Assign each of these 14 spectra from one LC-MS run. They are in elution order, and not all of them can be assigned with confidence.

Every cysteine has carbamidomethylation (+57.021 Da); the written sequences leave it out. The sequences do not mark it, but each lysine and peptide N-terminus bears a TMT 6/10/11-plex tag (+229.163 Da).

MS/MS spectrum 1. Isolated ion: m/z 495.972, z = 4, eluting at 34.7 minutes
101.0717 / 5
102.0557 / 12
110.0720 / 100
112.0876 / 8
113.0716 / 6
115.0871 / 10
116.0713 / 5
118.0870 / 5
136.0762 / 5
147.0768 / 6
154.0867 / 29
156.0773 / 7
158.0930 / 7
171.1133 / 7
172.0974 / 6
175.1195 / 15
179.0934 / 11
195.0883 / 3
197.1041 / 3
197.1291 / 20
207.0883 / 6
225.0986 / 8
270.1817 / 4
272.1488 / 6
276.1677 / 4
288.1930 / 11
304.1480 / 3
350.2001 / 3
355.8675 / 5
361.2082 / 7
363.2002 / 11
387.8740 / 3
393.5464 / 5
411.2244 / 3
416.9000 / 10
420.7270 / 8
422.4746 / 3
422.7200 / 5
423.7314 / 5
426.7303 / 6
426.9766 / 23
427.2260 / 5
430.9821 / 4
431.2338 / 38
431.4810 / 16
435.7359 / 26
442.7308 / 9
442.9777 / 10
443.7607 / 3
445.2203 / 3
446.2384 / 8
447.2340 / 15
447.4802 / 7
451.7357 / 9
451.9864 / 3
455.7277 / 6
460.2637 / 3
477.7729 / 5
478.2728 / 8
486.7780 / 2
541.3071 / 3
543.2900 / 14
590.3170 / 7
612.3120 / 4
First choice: RRHSHS[Phospho]HS[Phospho]PM[Oxidation]STR
How sure: toss-up
Next best: RRHS[Phospho]HSHS[Phospho]PM[Oxidation]STR, long shot
Too few site-determining ions to place the modification firmly.
Peak annotations, taking the likeliest candidate:
Imm-H	110.0720
Imm-R-NH3	112.0876
y1-NH3	158.0930
y1	175.1195
y5-CH4SO++	272.1488
y2	276.1677
y5++	304.1480
y3	363.2002
y4-CH4SO	446.2384
b6-H3PO4++	486.7780
y5-CH4SO	543.2900

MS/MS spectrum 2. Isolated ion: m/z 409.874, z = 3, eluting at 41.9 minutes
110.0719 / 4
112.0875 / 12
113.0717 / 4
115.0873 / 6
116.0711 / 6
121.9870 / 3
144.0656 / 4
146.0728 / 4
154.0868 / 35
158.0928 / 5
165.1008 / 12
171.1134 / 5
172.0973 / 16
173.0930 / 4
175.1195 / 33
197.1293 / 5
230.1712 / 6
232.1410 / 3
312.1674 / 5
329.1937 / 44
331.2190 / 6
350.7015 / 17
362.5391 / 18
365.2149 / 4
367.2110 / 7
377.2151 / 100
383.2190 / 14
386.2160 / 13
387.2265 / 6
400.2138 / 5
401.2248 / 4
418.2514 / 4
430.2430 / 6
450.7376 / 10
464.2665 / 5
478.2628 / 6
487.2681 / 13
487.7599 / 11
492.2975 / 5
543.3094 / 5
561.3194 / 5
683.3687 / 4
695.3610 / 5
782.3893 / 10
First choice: TSGS[Phospho]RTPGR
How sure: very likely
Next best: TS[Phospho]GSRTPGR, long shot
Too few site-determining ions to place the modification firmly.
Share of listed intensity explained: 54% | Protein match: Adhesion G protein-coupled receptor L3 (Adgrl3, Q80TS3)
Peak annotations, taking the likeliest candidate:
Imm-R-NH3	112.0875
y1-NH3	158.0928
y3++	165.1008
y1	175.1195
intact tag	230.1712
y2	232.1410
y3-NH3	312.1674
y3	329.1937
b1	331.2190
b5-H3PO4++	350.7015
p-H3PO4+++	377.2151
y8-H3PO4++	400.2138
b6-H3PO4++	401.2248
b2	418.2514
y4	430.2430
b8-H3PO4++	478.2628

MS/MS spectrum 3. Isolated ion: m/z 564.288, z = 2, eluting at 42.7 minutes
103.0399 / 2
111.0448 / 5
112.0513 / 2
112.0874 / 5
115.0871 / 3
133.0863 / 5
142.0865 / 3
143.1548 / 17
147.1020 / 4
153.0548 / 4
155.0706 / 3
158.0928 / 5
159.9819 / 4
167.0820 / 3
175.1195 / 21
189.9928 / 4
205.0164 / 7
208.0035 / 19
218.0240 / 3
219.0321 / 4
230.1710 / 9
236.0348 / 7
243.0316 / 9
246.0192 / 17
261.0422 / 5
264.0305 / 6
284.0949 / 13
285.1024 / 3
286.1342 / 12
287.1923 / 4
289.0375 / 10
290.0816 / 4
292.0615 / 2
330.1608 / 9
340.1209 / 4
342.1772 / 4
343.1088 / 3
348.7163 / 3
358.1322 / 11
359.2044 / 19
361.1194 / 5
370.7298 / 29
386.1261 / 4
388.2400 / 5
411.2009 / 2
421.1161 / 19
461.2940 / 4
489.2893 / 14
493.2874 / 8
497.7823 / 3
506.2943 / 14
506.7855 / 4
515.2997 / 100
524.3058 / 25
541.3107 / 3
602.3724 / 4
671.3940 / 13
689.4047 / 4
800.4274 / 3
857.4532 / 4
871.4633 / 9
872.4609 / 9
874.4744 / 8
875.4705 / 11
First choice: GTTIS[Phospho]PSR
How sure: near certain
Share of listed intensity explained: 36% | Protein match: Tau-tubulin kinase 1 (Ttbk1, Q6PCN3)
Peak annotations:
Imm-R-NH3	112.0874
y1-NH3	158.0928
y1	175.1195
intact tag	230.1710
b1	287.1923
y3-NH3	342.1772
y3	359.2044
b2	388.2400
a3	461.2940
b3	489.2893
p-H3PO4++	515.2997
y5-H3PO4	541.3107
b4	602.3724
b5-H3PO4	671.3940

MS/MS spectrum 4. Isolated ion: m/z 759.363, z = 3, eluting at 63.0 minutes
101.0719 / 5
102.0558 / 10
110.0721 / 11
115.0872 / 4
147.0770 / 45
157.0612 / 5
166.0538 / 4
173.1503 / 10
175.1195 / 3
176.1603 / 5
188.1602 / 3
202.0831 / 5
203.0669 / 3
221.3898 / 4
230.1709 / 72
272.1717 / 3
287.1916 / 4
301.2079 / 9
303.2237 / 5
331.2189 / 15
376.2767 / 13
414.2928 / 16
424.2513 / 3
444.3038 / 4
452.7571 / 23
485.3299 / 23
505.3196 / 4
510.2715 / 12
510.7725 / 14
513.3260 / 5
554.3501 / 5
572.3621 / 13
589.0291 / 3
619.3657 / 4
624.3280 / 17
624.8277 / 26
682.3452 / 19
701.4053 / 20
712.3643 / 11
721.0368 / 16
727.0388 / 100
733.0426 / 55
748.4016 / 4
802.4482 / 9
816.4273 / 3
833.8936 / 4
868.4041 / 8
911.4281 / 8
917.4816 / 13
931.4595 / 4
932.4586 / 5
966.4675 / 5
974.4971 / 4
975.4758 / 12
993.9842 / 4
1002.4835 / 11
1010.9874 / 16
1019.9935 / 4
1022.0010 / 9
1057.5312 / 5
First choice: TLS[Phospho]TSDDVEDRENEK
How sure: likely
Next best: TLSTS[Phospho]DDVEDRENEK, long shot; TLST[Phospho]SDDVEDRENEK, long shot
Too few site-determining ions to place the modification firmly.
Protein match: Exocyst complex component 4 (Exoc4, O35382)
Peak annotations, taking the likeliest candidate:
Imm-E	102.0558
intact tag	230.1709
a1	303.2237
b1	331.2189
y1	376.2767
b2	444.3038
y5++	452.7571
y2	505.3196
y6++	510.2715
y6++ 13C	510.7725
b3-H3PO4	513.3260
y3	619.3657
y8++	624.3280
y8++ 13C	624.8277
b5-H3PO4	701.4053
y4	748.4016
b6-H3PO4	816.4273
b7-H3PO4	931.4595
b7-H3PO4 13C	932.4586

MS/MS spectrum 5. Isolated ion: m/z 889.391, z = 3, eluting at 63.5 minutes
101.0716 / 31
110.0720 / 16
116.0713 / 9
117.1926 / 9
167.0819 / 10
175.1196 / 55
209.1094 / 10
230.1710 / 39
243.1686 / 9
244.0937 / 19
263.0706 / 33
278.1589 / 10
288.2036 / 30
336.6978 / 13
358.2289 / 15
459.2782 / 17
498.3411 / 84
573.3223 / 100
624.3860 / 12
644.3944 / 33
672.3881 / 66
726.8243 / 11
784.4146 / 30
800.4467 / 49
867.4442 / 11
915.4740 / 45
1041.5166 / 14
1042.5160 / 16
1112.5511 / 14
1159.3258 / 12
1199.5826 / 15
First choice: QTNVQDQM[Oxidation]DSASSM[Oxidation]CGS[Phospho]PLIR
How sure: near certain
Share of listed intensity explained: 79% | Protein match: Sorting nexin-16 (Snx16, Q8C080)
Peak annotations:
Imm-Q	101.0716
y1	175.1196
intact tag	230.1710
int(QD)	244.0937
int(M[Oxidation]D)	263.0706
y2	288.2036
b1	358.2289
b2	459.2782
y4	498.3411
b3	573.3223
y6-H3PO4	624.3860
a4	644.3944
b4	672.3881
y7-H3PO4	784.4146
b5	800.4467
b6	915.4740

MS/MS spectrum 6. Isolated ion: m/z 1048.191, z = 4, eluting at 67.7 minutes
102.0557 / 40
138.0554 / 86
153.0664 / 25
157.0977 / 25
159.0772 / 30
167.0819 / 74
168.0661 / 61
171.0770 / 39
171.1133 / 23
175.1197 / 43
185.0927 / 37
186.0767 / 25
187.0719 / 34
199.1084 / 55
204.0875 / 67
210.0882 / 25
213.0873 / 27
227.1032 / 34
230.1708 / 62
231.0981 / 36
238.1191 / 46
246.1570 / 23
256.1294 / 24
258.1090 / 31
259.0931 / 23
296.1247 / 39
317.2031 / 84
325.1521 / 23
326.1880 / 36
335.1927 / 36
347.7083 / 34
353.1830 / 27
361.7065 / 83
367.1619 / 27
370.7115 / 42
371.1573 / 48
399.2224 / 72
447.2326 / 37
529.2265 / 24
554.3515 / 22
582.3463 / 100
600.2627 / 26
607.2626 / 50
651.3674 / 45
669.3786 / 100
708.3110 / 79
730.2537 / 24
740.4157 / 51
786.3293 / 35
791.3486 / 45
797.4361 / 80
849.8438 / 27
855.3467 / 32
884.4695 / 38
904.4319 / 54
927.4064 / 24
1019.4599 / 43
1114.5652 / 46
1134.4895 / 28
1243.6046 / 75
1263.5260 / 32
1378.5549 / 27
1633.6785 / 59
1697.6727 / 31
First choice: SPPASAGSTEEPTGSGEAADAS[Phospho]PEPSADEDDLM[Oxidation]TCSNAR
How sure: toss-up
Next best: SPPASAGSTEEPTGS[Phospho]GEAADASPEPSADEDDLM[Oxidation]TCSNAR, long shot; SPPASAGSTEEPT[Phospho]GSGEAADASPEPSADEDDLM[Oxidation]TCSNAR, long shot
Too few site-determining ions to place the modification firmly.
Protein match: Apical junction component 1 homolog (Ajm1, A2AJA9)
Peak annotations, taking the likeliest candidate:
Imm-E	102.0557
y1	175.1197
intact tag	230.1708
int(PAS-H2O)	238.1191
y2	246.1570
int(PAS)	256.1294
int(GEA)	258.1090
b1	317.2031
int(PPAS)	353.1830
int(PSAD)	371.1573
y4	447.2326
int(PTGSGE)	529.2265
a4	554.3515
b4	582.3463
y5	607.2626
b5-H2O	651.3674
b5	669.3786
y6	708.3110
b6	740.4157
y7-CH4SO	791.3486
b7	797.4361
y7	855.3467
b8	884.4695
y8-CH4SO	904.4319
y9-CH4SO	1019.4599
b10	1114.5652
y10-CH4SO	1134.4895
b11	1243.6046
y11-CH4SO	1263.5260
y12-CH4SO	1378.5549
y15-CH4SO	1633.6785
y15	1697.6727

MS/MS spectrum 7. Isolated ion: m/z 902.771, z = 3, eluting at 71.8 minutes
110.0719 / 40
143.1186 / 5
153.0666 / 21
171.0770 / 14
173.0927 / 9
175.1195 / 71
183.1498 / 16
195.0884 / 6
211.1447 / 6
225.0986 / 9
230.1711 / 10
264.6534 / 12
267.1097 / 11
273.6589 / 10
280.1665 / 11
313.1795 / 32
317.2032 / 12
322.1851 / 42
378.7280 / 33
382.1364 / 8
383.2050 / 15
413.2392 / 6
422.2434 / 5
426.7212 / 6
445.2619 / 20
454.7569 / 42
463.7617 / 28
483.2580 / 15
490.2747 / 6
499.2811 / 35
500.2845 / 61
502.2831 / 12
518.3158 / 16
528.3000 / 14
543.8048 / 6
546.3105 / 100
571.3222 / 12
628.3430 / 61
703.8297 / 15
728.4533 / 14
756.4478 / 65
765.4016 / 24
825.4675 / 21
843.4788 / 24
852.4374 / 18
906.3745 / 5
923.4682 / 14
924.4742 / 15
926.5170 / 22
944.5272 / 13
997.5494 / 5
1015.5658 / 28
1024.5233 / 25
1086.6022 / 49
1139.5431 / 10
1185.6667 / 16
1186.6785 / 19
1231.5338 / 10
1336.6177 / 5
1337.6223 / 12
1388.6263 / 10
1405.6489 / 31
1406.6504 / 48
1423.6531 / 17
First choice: SQTPLSTAAVSS[Phospho]QDTASHGAPLDR
How sure: likely
Next best: SQTPLSTAAVS[Phospho]SQDTASHGAPLDR, long shot
Too few site-determining ions to place the modification firmly.
Protein match: Regulating synaptic membrane exocytosis protein 1 (Rims1, Q99NE5)
Peak annotations, taking the likeliest candidate:
Imm-H	110.0719
int(TA)	173.0927
y1	175.1195
int(PL-CO)	183.1498
int(HG)	195.0884
int(PL)	211.1447
int(SH)	225.0986
intact tag	230.1711
b1	317.2032
y7++	383.2050
y8++	426.7212
b2	445.2619
y4-NH3	483.2580
y4	500.2845
a3	518.3158
b3-H2O	528.3000
b3	546.3105
y5	571.3222
y6	628.3430
a5	728.4533
b5	756.4478
y7	765.4016
b6-H2O	825.4675
b6	843.4788
y8	852.4374
y9	923.4682
y9 13C	924.4742
b7-H2O	926.5170
b7	944.5272
b8-H2O	997.5494
b8	1015.5658
y10	1024.5233
b9	1086.6022
y11	1139.5431
b10	1185.6667
b10 13C	1186.6785
y13-H3PO4	1336.6177
y14-H3PO4	1423.6531

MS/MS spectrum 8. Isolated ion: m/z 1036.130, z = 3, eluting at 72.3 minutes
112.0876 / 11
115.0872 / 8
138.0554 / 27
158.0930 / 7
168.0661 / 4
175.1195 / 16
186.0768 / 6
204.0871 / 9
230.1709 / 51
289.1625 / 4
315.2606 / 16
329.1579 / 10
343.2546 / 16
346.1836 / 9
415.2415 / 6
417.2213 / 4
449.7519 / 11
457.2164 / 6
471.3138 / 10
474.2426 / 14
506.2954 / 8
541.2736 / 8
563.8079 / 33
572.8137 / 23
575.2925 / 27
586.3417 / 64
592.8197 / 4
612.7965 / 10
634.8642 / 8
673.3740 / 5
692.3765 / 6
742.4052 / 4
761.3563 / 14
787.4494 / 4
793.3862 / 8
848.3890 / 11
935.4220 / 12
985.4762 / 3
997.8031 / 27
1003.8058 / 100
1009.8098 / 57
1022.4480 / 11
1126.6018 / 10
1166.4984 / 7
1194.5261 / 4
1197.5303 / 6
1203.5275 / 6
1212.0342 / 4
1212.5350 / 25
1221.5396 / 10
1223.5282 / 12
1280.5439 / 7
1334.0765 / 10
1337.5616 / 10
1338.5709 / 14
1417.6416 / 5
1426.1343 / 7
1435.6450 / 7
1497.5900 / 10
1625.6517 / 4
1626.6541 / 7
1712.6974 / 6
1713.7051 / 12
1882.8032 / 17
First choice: LQDSRS[Phospho]LDGLSGACGGGGSSSSGETGAGGGR
How sure: near certain
Share of listed intensity explained: 58% | Protein match: BLOC-1-related complex subunit 6 (Borcs6, Q9D6W8)
Peak annotations:
Imm-R-NH3	112.0876
y1-NH3	158.0930
y1	175.1195
intact tag	230.1709
y3	289.1625
a1	315.2606
y4-NH3	329.1579
b1	343.2546
y4	346.1836
b5++	415.2415
y5	417.2213
b6-H3PO4++	449.7519
y6-NH3	457.2164
b2	471.3138
y6	474.2426
b7-H3PO4++	506.2954
b8-H3PO4++	563.8079
y7	575.2925
b3	586.3417
b8++	612.7965
b4	673.3740
b11-H3PO4++	692.3765
y9	761.3563
y10	848.3890
y11	935.4220
y12	1022.4480
b8-H3PO4	1126.6018
y14	1166.4984
y28-H3PO4++	1212.0342
y15	1223.5282
y16	1280.5439
y17	1337.5616
y17 13C	1338.5709
b30-H3PO4++	1417.6416
y18	1497.5900
y20	1625.6517
y20 13C	1626.6541
y21	1712.6974
y21 13C	1713.7051
y23	1882.8032

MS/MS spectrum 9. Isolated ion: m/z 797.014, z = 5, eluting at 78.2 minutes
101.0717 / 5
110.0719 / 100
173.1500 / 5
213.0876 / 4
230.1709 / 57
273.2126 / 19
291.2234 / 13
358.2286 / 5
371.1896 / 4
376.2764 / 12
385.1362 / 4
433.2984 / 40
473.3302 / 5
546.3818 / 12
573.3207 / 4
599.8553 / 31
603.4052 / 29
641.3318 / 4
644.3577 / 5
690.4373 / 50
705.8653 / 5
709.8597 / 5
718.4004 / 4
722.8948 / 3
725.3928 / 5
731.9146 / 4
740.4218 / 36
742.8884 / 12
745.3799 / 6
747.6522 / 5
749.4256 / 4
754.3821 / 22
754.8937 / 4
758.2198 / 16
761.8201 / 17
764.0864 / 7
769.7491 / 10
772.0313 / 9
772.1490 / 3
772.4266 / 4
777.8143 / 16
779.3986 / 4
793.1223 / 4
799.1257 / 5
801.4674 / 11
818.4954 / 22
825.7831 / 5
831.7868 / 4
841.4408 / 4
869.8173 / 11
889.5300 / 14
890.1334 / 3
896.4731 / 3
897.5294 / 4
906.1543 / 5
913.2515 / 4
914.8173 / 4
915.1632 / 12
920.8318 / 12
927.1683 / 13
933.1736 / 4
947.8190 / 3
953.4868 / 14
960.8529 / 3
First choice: QSQAQS[Phospho]KPTT[Phospho]PEKAELPNGDHAQSGLGK
How sure: likely
Next best: QSQAQS[Phospho]KPT[Phospho]TPEKAELPNGDHAQSGLGK, long shot
Too few site-determining ions to place the modification firmly.
Protein match: Brefeldin A-inhibited guanine nucleotide-exchange protein 2 (Arfgef2, A2A5R2)
Peak annotations, taking the likeliest candidate:
Imm-Q	101.0717
Imm-H	110.0719
intact tag	230.1709
b1	358.2286
y1	376.2764
y2	433.2984
y3	546.3818
b3	573.3207
b7-H3PO4++	599.8553
y4	603.4052
b4	644.3577
y5	690.4373
y6-NH3	801.4674
y6	818.4954
b6-H3PO4	841.4408
y7	889.5300
int(PEKAEL)	897.5294

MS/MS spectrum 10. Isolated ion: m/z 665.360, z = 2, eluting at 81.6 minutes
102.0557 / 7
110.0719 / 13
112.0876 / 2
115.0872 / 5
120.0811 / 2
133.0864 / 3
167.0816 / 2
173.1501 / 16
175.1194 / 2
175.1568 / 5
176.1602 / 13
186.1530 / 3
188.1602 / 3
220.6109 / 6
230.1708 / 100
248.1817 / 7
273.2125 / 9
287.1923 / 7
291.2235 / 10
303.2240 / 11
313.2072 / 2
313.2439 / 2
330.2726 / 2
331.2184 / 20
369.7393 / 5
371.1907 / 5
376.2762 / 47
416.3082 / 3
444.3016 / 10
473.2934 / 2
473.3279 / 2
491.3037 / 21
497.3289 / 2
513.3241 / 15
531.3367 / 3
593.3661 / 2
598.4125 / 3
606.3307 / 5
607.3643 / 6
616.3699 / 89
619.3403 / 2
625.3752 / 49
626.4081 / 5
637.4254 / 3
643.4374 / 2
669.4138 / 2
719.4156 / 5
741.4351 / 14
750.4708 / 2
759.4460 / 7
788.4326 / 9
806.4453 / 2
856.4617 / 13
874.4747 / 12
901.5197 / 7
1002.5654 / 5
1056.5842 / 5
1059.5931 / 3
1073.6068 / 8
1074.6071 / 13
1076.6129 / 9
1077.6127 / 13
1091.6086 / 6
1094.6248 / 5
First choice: TLS[Phospho]LDDK
How sure: near certain
Share of listed intensity explained: 56% | Protein match: Phosphatidylinositol polyphosphate 5-phosphatase type IV (Inpp5e, Q9JII1)
Peak annotations:
intact tag	230.1708
a1	303.2240
b1	331.2184
y1	376.2762
a2	416.3082
b2	444.3016
y2-H2O	473.2934
y2	491.3037
b3-H3PO4	513.3241
y3	606.3307
p-H3PO4++	616.3699
b4-H3PO4	626.4081
y4	719.4156
b5-H3PO4	741.4351
y5-H3PO4	788.4326
b6-H3PO4	856.4617
y6-H3PO4	901.5197

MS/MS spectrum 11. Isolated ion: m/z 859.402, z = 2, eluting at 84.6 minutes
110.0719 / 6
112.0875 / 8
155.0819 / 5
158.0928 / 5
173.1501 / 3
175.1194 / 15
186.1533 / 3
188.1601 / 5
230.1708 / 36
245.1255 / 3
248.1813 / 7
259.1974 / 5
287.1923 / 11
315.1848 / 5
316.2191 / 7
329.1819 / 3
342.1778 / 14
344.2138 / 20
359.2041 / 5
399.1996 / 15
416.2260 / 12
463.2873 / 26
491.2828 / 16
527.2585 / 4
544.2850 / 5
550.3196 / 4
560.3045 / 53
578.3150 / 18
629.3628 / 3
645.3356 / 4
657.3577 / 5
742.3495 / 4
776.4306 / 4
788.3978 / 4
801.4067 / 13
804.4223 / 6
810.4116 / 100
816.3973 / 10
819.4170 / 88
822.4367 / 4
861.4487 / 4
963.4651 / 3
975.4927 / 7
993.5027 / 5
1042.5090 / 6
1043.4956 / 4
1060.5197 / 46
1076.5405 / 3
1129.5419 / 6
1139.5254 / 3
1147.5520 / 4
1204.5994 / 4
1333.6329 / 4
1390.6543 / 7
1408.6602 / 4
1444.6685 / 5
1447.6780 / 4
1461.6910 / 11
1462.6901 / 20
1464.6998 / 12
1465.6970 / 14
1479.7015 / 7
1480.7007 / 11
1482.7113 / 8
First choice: GGFS[Phospho]PFGNTQGPSR
How sure: near certain
Share of listed intensity explained: 63% | Protein match: Rab3 GTPase-activating protein non-catalytic subunit (Rab3gap2, Q8BMG7)
Peak annotations:
Imm-R-NH3	112.0875
int(GP)	155.0819
y1-NH3	158.0928
y1	175.1194
intact tag	230.1708
y2-NH3	245.1255
a1	259.1974
b1	287.1923
a2	316.2191
y3-NH3	342.1778
b2	344.2138
y3	359.2041
y4-NH3	399.1996
y4	416.2260
a3	463.2873
b3	491.2828
y5-NH3	527.2585
y5	544.2850
b4-H3PO4	560.3045
y6	645.3356
b5-H3PO4	657.3577
y7-NH3	742.3495
b6-H3PO4	804.4223
p-H3PO4++	810.4116
y8	816.3973
b7-H3PO4	861.4487
y9	963.4651
b8-H3PO4	975.4927
y10-H2O	1042.5090
y10-NH3	1043.4956
y10	1060.5197
b9-H3PO4	1076.5405
y11-H3PO4	1129.5419
b10-H3PO4	1204.5994
y13-H3PO4	1333.6329

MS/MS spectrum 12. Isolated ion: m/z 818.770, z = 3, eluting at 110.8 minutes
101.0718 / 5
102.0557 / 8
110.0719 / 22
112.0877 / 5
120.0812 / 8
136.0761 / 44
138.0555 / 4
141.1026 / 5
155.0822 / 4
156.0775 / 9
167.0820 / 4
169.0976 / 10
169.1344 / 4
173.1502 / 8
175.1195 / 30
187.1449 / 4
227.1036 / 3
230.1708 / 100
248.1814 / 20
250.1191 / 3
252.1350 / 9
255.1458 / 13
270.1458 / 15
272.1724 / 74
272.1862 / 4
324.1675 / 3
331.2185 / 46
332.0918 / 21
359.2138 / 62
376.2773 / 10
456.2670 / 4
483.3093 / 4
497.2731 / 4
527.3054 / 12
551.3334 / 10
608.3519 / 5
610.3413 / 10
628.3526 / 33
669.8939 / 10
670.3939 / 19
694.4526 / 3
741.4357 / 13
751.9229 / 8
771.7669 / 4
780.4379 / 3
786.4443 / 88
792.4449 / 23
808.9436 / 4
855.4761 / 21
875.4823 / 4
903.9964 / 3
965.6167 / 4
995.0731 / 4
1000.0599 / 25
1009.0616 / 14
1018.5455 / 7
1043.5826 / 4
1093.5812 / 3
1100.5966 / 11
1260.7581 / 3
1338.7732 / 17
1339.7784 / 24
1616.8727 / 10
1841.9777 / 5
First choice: EPATINYPFEKGPLS[Phospho]PR
How sure: near certain
Share of listed intensity explained: 65% | Protein match: NADH dehydrogenase [ubiquinone] iron-sulfur protein 8, mitochondrial (Ndufs8, Q8K3J1)
Peak annotations:
Imm-E	102.0557
Imm-R-NH3	112.0877
Imm-F	120.0812
Imm-Y	136.0761
int(PA-CO)	141.1026
int(GP)	155.0822
int(PA)	169.0976
y1	175.1195
intact tag	230.1708
int(PAT-H2O)	252.1350
y2-NH3	255.1458
int(PAT)	270.1458
y2	272.1724
a1	331.2185
b1	359.2138
b2	456.2670
y7-H3PO4++	483.3093
int(PATIN)	497.2731
b3	527.3054
y5-H3PO4	551.3334
y6-H3PO4	608.3519
b4-H2O	610.3413
b4	628.3526
y10-H3PO4++	669.8939
b5	741.4357
b6	855.4761
y7-H3PO4	965.6167
b14-NH3++	1000.0599
b7	1018.5455
y10-H3PO4	1338.7732
y10-H3PO4 13C	1339.7784

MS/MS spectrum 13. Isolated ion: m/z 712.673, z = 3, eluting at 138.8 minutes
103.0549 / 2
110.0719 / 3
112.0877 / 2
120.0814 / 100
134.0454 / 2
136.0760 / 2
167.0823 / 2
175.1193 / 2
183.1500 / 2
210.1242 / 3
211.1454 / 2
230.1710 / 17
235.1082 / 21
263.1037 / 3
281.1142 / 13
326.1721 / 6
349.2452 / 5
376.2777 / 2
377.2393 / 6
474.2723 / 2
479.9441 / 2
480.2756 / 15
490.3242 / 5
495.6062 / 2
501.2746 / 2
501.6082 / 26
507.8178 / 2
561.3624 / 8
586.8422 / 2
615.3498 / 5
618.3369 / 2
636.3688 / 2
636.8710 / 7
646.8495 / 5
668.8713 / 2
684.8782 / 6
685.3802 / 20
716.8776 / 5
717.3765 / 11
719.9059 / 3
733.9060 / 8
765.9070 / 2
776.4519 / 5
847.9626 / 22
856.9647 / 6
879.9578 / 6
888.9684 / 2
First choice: FLALM[Oxidation]REEGAS[Phospho]PLDFD
How sure: near certain
Share of listed intensity explained: 48% | Protein match: Vesicle-fusing ATPase (Nsf, P46460)
Peak annotations:
Imm-R-NH3	112.0877
Imm-F	120.0814
y1	134.0454
int(PL-CO)	183.1500
int(PL)	211.1454
intact tag	230.1710
y2-H2O	263.1037
y2	281.1142
int(PLD)	326.1721
a1	349.2452
b1	377.2393
b2	490.3242
b3	561.3624
b8++	618.3369
b9++	646.8495
b11-H3PO4++	716.8776

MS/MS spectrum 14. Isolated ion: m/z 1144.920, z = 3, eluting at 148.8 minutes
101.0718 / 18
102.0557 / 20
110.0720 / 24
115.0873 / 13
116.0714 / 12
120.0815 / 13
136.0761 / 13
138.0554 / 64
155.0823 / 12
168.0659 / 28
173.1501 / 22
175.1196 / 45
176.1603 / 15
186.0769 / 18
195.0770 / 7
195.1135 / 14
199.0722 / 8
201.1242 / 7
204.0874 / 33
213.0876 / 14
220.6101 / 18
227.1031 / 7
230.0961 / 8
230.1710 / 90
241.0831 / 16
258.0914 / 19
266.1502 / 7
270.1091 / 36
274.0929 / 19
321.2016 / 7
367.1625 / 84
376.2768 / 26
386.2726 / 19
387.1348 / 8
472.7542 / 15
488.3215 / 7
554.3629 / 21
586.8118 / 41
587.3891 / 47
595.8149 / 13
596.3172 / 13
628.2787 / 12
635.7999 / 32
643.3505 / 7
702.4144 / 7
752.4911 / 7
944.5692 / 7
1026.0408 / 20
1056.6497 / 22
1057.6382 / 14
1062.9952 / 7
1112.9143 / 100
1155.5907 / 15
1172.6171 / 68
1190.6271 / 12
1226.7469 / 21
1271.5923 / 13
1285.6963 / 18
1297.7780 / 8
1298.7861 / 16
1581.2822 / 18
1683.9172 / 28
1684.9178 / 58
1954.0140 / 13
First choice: RVS[Phospho]SSSELDLPPGDPCEAGLLQLDVSLLR
How sure: toss-up
Next best: RVSS[Phospho]SSELDLPPGDPCEAGLLQLDVSLLR, long shot; RVSSSS[Phospho]ELDLPPGDPCEAGLLQLDVSLLR, long shot
Too few site-determining ions to place the modification firmly.
Protein match: Unconventional myosin-XVIIIa (Myo18a, Q9JMH9)
Peak annotations, taking the likeliest candidate:
Imm-Q	101.0718
Imm-E	102.0557
y1	175.1196
intact tag	230.1710
int(PGD)	270.1091
b4-H3PO4++	321.2016
int(PPGD)	367.1625
b1	386.2726
int(PCE)	387.1348
b7-H3PO4++	472.7542
y4	488.3215
b3-H3PO4	554.3629
b9-H3PO4++	586.8118
y5	587.3891
int(PCEAGL)	628.2787
b9++	635.7999
b10-H3PO4++	643.3505
y6	702.4144
y9	1056.6497
b9-H3PO4	1172.6171
y11	1226.7469
b10-H3PO4	1285.6963
y12	1297.7780
y15	1683.9172

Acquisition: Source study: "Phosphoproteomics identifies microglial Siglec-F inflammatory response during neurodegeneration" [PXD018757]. Organism(s): Mus musculus. Urea lysis, trypsin digestion, TMT 6/10-plex labelling, pTyr IP plus IMAC, pSer/pThr motif IP, high-pH fractionation, Fe-NTA; nanoLC-MS/MS on Q Exactive Plus/HF-X Orbitrap, HCD. Recorded for this sample: method: TMT labelled, phosphopeptide enrichment, LC-MS/MS. Protein cleavage by trypsin. Fragmentation method: HCD.